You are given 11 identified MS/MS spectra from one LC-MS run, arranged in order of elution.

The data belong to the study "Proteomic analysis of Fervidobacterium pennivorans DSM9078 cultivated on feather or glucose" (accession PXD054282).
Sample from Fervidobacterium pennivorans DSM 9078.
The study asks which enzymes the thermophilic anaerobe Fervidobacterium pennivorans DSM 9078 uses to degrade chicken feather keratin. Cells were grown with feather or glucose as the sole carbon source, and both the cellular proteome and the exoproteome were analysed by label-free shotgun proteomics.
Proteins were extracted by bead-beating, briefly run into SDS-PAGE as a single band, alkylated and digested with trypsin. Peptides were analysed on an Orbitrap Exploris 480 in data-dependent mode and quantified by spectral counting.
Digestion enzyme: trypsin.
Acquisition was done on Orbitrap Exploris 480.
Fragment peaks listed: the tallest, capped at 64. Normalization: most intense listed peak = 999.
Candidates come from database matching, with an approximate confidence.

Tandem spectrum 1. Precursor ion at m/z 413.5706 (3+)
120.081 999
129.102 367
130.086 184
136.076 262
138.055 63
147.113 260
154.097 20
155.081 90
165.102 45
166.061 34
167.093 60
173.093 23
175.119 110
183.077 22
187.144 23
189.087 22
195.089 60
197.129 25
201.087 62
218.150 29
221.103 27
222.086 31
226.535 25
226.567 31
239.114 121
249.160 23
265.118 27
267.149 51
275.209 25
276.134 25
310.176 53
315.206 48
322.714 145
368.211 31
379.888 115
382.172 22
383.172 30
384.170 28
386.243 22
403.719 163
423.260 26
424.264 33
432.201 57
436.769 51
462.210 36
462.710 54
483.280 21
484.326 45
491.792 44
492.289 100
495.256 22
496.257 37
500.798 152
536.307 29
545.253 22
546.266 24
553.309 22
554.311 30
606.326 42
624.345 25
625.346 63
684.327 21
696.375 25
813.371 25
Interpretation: THQLDTIVRR (good)
Formula: C52H91N19O16; Monoisotopic mass: 1237.6891 Da; Precursor error: +0.7 ppm; From protein: Chromosome partition protein Smc (smc, H9UEK4); Protein positions: 469-478
Assigned peaks: {"y_1": 175.12, "y_5++": 322.71, "y_7++": 436.77, "y_8++": 500.80, "y_9+++": 379.89, "b_2": 239.11, "y_8-H2O++": 491.79, "y_8-NH3++": 492.29, "b_2-H2O": 221.10}

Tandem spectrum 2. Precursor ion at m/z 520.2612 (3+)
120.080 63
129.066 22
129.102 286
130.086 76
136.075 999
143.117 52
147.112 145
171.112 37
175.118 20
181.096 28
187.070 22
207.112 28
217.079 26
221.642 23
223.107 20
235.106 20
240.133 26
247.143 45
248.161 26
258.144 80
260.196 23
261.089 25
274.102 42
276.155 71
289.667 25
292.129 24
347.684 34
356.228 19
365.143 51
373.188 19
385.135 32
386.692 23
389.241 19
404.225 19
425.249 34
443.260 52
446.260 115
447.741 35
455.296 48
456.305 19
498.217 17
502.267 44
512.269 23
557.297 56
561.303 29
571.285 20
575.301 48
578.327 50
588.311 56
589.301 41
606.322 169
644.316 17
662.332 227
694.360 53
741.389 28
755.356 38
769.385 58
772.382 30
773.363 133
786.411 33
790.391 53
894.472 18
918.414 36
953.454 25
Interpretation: KINSYYQSEGLEK (firm)
Formula: C69H107N17O24; Monoisotopic mass: 1557.7675 Da; Precursor error: -3.7 ppm; From protein: Transcriptional regulator (Ferpe_2047, H9UF01); Protein positions: 87-99
Assigned peaks: {"y_1": 147.11, "y_2": 276.16, "y_3": 389.24, "y_4": 446.26, "y_5": 575.30, "y_6": 662.33, "y_7": 790.39, "y_8": 953.45, "b_3": 356.23, "b_4": 443.26, "b_5": 606.32, "b_6": 769.39, "y_1-H2O": 129.10, "y_1-NH3": 130.09, "y_2-H2O": 258.14, "y_5-H2O": 557.30, "y_6-H2O": 644.32, "y_7-H2O": 772.38, "y_7-NH3": 773.36, "y_7-H2O++": 386.69, "b_4-H2O": 425.25, "b_5-H2O": 588.31, "b_5-NH3": 589.30, "a_5": 578.33, "a_6": 741.39, "int GL-CO": 143.12, "int GL": 171.11, "int EG": 187.07, "int SE": 217.08, "int SEG": 274.10, "int YQ": 292.13, "int NSY": 365.14, "imm(Y)": 136.08}

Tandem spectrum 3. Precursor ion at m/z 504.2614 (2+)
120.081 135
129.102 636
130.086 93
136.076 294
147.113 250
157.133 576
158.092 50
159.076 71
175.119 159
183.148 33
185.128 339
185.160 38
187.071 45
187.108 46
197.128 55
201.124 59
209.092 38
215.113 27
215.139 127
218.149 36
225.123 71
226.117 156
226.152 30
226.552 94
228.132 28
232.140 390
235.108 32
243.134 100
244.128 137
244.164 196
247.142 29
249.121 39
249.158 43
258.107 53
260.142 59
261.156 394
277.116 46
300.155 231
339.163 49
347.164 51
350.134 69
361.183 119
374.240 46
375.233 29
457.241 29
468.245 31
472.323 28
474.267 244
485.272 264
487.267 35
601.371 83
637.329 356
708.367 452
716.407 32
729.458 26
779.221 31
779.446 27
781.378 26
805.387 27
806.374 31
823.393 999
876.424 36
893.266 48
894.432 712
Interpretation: IADAYLEGR (firm)
Formula: C44H70N12O15; Monoisotopic mass: 1006.5084 Da; Precursor error: -0.1 ppm; From protein: Small ribosomal subunit protein uS2 (rpsB, H9UEI6); Protein positions: 217-225
Assigned peaks: {"y_1": 175.12, "y_2": 232.14, "y_3": 361.18, "y_4": 474.27, "y_5": 637.33, "y_6": 708.37, "y_7": 823.39, "y_8": 894.43, "b_2": 185.13, "b_3": 300.16, "y_1-NH3": 158.09, "y_2-NH3": 215.11, "y_4-NH3": 457.24, "y_7-H2O": 805.39, "y_7-NH3": 806.37, "y_8-H2O": 876.42, "a_2": 157.13, "int AD-CO": 159.08, "int AD": 187.07, "int LE-CO": 215.14, "int LE-H2O": 225.12, "int AY": 235.11, "int LE": 243.13, "int ADA": 258.11, "int DAY": 350.13, "imm(Y)": 136.08}

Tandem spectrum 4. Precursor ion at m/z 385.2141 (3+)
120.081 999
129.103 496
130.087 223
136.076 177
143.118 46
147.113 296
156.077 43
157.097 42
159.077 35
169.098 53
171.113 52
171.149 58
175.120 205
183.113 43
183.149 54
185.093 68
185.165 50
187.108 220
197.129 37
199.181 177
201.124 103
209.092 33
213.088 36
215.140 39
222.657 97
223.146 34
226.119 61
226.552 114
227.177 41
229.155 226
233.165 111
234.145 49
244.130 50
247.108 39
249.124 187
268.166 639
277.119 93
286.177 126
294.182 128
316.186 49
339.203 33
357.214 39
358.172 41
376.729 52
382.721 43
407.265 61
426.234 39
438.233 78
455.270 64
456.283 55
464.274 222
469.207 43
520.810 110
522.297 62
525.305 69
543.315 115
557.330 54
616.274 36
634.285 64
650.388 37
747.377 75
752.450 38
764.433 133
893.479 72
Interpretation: IFENKDIFK (firm)
Formula: C55H84N12O15; Monoisotopic mass: 1152.6179 Da; Precursor error: +2.2 ppm; From protein: Chromosome partition protein Smc (smc, H9UEK4); Protein positions: 506-514
Assigned peaks: {"y_1": 147.11, "y_2": 294.18, "y_3": 407.27, "y_4": 522.30, "y_5": 650.39, "y_6": 764.43, "y_6++": 382.72, "y_7": 893.48, "b_6": 747.38, "y_1-H2O": 129.10, "y_1-NH3": 130.09, "y_7-H2O++": 438.23, "a_2": 233.17, "int KDI": 357.21, "int NKD": 358.17, "imm(F)": 120.08}

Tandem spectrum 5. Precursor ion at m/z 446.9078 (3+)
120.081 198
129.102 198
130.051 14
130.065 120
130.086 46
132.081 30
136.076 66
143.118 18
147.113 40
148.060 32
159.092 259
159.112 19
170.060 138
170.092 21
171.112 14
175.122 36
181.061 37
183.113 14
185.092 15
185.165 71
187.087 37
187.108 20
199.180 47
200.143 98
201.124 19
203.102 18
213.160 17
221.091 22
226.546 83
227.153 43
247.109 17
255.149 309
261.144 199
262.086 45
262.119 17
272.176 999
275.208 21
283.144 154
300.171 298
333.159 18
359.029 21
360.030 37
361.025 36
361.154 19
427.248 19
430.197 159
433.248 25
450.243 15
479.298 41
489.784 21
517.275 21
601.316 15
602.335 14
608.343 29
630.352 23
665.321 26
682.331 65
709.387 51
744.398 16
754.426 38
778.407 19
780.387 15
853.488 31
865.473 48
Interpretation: NM[Oxidation]VIGVTEGFKK (good)
Formula: C59H99N15O18S; Monoisotopic mass: 1337.7013 Da; Precursor error: +0.2 ppm; From protein: Large ribosomal subunit protein uL6 (rplF, H9UD82); Protein positions: 81-92
Assigned peaks: {"y_1": 147.11, "y_2": 275.21, "y_4": 479.30, "y_5": 608.34, "y_6": 709.39, "y_8": 865.47, "y_8++": 433.25, "y_9++": 489.78, "b_2": 262.09, "b_3": 361.15, "y_1-H2O": 129.10, "y_1-NH3": 130.09, "a_3": 333.16, "imm(F)": 120.08}

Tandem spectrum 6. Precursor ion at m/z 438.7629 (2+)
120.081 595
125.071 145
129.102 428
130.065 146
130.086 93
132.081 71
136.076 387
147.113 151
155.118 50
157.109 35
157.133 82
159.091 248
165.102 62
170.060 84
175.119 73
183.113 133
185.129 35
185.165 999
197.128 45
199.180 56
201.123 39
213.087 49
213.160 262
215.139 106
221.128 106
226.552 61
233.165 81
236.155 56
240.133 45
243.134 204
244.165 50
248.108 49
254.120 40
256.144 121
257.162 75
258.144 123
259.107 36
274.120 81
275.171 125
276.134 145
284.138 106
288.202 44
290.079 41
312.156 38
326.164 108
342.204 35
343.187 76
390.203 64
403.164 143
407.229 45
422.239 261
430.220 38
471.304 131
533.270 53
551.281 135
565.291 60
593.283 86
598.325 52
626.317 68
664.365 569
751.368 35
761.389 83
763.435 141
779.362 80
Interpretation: LVLEFQK (firm)
Formula: C42H69N9O11; Monoisotopic mass: 875.5117 Da; Precursor error: -0.5 ppm; From protein: Lipopolysaccharide export system ATP-binding protein LptB (Ferpe_0328, H9UAC6); Protein positions: 112-118
Assigned peaks: {"y_1": 147.11, "y_2": 275.17, "y_3": 422.24, "y_4": 551.28, "y_5": 664.37, "y_6": 763.44, "b_2": 213.16, "y_1-H2O": 129.10, "y_1-NH3": 130.09, "y_2-H2O": 257.16, "y_2-NH3": 258.14, "y_4-H2O": 533.27, "a_2": 185.17, "int LE-CO": 215.14, "int LE": 243.13, "int FQ": 276.13, "int VLE": 342.20, "int LEF": 390.20, "imm(F)": 120.08}

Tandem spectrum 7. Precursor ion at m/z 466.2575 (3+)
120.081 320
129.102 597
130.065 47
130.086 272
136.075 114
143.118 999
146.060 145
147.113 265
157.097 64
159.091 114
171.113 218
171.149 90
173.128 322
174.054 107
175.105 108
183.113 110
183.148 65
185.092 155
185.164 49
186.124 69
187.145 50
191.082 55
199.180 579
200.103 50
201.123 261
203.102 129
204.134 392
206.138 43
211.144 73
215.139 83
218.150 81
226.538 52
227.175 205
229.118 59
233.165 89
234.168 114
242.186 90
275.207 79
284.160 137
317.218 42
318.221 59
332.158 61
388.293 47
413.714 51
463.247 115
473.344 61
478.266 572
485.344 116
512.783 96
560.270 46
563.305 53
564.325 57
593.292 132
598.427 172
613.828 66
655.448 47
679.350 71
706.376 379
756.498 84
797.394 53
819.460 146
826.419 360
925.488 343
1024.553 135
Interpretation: GITTVVFDRGGFK (good)
Formula: C64H101N17O18; Monoisotopic mass: 1395.7510 Da; Precursor error: -0.3 ppm; From protein: Large ribosomal subunit protein uL18 (rplR, H9UD81); Protein positions: 91-103
Assigned peaks: {"y_1": 147.11, "y_5": 564.33, "y_6": 679.35, "y_7": 826.42, "y_7++": 413.71, "y_8": 925.49, "y_8++": 463.25, "y_9": 1024.55, "y_9++": 512.78, "y_10++": 563.31, "y_11++": 613.83, "b_2": 171.11, "y_1-H2O": 129.10, "y_1-NH3": 130.09, "a_2": 143.12, "imm(F)": 120.08}
Likely also present: LLIDPYAK (2+), giving y_2 218.15, b_2 227.18, y_4 478.27, y_5 593.29, y_6 706.38, y_7 819.46

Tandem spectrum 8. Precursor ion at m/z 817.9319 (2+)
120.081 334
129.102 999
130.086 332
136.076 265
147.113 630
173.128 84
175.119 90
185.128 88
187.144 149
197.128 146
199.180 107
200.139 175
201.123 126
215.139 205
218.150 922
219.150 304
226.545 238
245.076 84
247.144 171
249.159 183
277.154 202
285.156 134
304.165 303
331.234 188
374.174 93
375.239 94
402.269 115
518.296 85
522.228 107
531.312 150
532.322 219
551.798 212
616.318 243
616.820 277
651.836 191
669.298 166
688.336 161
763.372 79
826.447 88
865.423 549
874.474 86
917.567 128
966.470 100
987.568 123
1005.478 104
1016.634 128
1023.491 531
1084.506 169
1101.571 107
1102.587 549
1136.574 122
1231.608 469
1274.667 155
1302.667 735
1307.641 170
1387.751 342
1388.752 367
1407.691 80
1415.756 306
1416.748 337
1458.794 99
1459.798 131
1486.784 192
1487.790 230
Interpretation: ITIGNLGTPVFC[Carbamidomethyl]GSAK (firm)
Formula: C72H119N19O22S; Monoisotopic mass: 1633.8498 Da; Precursor error: -0.3 ppm; From protein: Elongation factor G (fusA, H9UDA0); Protein positions: 251-266
Assigned peaks: {"y_1": 147.11, "y_2": 218.15, "y_5": 522.23, "y_6": 669.30, "y_8": 865.42, "y_9": 966.47, "y_10": 1023.49, "y_11": 1136.57, "y_13": 1307.64, "b_2": 215.14, "y_1-H2O": 129.10, "y_1-NH3": 130.09, "y_2-H2O": 200.14, "y_2-NH3": 201.12, "y_10-H2O": 1005.48, "b_2-H2O": 197.13, "a_2": 187.14, "int IGN": 285.16, "imm(F)": 120.08}

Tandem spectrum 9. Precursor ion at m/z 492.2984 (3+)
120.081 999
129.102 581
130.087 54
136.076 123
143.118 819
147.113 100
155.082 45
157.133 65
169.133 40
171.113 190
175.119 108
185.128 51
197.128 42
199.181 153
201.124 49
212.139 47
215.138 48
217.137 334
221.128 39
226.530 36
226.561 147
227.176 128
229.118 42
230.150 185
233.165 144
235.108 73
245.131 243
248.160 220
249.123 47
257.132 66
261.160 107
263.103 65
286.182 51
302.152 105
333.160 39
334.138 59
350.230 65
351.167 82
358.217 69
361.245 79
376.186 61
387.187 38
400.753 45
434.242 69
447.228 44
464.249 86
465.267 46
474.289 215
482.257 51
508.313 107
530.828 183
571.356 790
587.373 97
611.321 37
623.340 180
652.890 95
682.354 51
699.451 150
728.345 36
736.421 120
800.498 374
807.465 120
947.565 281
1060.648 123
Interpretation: GLMLLFTKPSVLR (firm)
Formula: C69H119N17O16S; Monoisotopic mass: 1473.8741 Da; Precursor error: -0.5 ppm; From protein: 4-alpha-L-fucosyltransferase (Fuc4NAc transferase) (Ferpe_1102, H9UCG3); Protein positions: 85-97
Assigned peaks: {"y_1": 175.12, "y_5": 571.36, "y_5++": 286.18, "y_6": 699.45, "y_6++": 350.23, "y_7": 800.50, "y_7++": 400.75, "y_8": 947.57, "y_8++": 474.29, "y_9": 1060.65, "y_9++": 530.83, "y_10++": 587.37, "y_11++": 652.89, "b_2": 171.11, "b_3": 302.15, "a_2": 143.12, "int LL-CO": 199.18, "int TK-H2O": 212.14, "int LM-CO": 217.14, "int FT-CO": 221.13, "int LL": 227.18, "int TK": 230.15, "int LF-CO": 233.17, "int LM": 245.13, "int FT": 249.12, "int LF": 261.16, "int LML": 358.22, "imm(F)": 120.08}

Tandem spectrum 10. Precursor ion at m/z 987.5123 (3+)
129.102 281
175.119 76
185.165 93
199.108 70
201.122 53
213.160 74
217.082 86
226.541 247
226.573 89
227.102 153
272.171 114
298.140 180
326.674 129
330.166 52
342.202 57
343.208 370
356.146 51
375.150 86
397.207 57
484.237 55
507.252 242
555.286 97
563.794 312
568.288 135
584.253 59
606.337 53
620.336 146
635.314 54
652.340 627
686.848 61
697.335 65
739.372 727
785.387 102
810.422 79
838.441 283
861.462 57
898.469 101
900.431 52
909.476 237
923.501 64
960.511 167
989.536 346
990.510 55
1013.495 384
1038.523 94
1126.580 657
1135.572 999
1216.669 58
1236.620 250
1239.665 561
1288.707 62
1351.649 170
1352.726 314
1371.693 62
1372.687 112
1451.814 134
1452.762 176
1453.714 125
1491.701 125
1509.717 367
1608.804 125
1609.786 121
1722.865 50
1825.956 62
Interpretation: IGMKPEEIDLIIVGTDTPEAVSPPDAPR (firm)
Formula: C130H214N32O44S; Monoisotopic mass: 2959.5212 Da; Precursor error: -2.1 ppm; From protein: 3-oxoacyl-(Acyl-carrier-protein) synthase III (Ferpe_0636, H9UB72); Protein positions: 68-95
Assigned peaks: {"y_1": 175.12, "y_2": 272.17, "y_3": 343.21, "y_5": 555.29, "y_6": 652.34, "y_6++": 326.67, "y_7": 739.37, "y_8": 838.44, "y_9": 909.48, "y_10": 1038.52, "y_11": 1135.57, "y_11++": 568.29, "y_12": 1236.62, "y_13": 1351.65, "y_15": 1509.72, "b_7": 785.39, "b_8": 898.47, "b_9": 1013.50, "b_9++": 507.25, "b_10": 1126.58, "b_10++": 563.79, "b_11": 1239.67, "b_11++": 620.34, "b_13": 1451.81, "b_17": 1825.96, "y_6-NH3": 635.31, "y_15-H2O": 1491.70, "int IV-CO": 185.17, "int TP": 199.11, "int IV": 213.16, "int TD": 217.08, "int PE": 227.10, "int PEA": 298.14, "int IDL": 342.20, "int PEE": 356.15, "int GTDT": 375.15, "int PEAV": 397.21, "int KPEE": 484.24, "int PEEID": 584.25, "int PEEIDL": 697.34}

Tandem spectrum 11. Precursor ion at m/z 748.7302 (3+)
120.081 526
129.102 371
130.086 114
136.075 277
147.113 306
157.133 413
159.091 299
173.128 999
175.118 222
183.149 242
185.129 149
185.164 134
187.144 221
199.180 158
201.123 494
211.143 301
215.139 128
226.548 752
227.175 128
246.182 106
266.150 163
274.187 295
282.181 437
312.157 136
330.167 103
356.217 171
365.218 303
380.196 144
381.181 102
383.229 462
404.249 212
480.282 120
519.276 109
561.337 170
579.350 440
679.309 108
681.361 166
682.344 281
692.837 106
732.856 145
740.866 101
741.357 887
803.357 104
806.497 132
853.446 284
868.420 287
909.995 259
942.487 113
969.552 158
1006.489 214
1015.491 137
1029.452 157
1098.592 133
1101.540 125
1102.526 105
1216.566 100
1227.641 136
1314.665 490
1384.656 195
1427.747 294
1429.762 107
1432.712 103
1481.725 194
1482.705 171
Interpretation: SLTSESLVISEEYYNLLKR (good)
Formula: C100H162N24O34; Monoisotopic mass: 2243.1685 Da; Precursor error: +0.1 ppm; From protein: Rad50/SbcC-type AAA domain-containing protein (Ferpe_0566, H9UB07); Protein positions: 374-392
Assigned peaks: {"y_1": 175.12, "y_6": 806.50, "y_7": 969.55, "y_8": 1098.59, "y_9": 1227.64, "y_10": 1314.67, "y_11": 1427.75, "b_2": 201.12, "a_2": 173.13, "int ESL-H2O": 312.16, "int ESL": 330.17, "imm(Y)": 136.08}